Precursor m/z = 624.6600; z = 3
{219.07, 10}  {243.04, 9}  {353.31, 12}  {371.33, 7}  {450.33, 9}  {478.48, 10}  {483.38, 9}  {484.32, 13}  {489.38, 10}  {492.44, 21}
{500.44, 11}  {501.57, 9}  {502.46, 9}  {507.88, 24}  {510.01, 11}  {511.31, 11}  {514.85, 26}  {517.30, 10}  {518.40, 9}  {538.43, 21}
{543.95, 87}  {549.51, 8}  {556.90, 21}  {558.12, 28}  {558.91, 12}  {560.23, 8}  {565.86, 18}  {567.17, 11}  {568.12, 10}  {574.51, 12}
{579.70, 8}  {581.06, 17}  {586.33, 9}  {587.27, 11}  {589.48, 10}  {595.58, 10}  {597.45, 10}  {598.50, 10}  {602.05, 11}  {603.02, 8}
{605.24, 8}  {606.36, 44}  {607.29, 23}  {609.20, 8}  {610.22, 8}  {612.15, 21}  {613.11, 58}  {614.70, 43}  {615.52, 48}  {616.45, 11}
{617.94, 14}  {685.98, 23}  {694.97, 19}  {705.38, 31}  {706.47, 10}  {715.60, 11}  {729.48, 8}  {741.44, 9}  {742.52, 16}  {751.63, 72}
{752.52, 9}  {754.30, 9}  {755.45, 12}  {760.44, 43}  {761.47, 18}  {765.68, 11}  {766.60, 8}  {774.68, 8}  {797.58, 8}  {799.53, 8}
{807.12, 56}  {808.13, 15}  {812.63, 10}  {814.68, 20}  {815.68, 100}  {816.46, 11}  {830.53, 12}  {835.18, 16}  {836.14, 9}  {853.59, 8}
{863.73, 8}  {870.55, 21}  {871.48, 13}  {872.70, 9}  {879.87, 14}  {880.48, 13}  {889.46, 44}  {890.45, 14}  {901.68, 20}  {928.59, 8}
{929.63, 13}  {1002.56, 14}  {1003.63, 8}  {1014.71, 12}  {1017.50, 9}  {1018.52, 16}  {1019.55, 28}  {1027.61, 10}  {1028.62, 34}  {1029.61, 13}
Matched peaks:
y4+	450.33
y6+	760.44
y7+	889.46
y8+	1002.56
y9++	565.86
y11++	694.97
y12++	751.63
y13++	815.68
y13+++	543.95
b3+	371.33
b4+	484.32
b7+	870.55
b8++	492.44
b12++	755.45
b14++	863.73
b3-H2O+	353.31
b9++ or y9-H2O++	556.90
b6+ or y12-H2O++	742.52
y6+ isotope	761.47
b7+ isotope	871.48
y7+ isotope	890.45
y8+ isotope	1003.63
Sequence: LEKIEEKIEFYSSEK (confidence 0.99)
Calculated monoisotopic mass: 1870.9564 Da
Precursor mass error: +0.9 ppm
Matched intensity: 33%
Bond coverage: 10 of 14
Precursor neutral mass: 1870.958 Da
Order taken from the database: L1-E2, F10-Y11, S13-E14

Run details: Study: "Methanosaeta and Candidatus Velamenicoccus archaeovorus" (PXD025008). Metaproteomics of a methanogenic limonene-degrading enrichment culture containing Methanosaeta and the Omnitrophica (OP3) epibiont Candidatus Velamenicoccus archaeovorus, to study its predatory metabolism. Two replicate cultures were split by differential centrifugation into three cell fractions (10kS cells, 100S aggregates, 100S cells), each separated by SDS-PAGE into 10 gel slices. Protease used: trypsin. Run on LTQ Orbitrap Velos, fragmented with CID. Expect fragment mass errors of up to 0.5 m/z.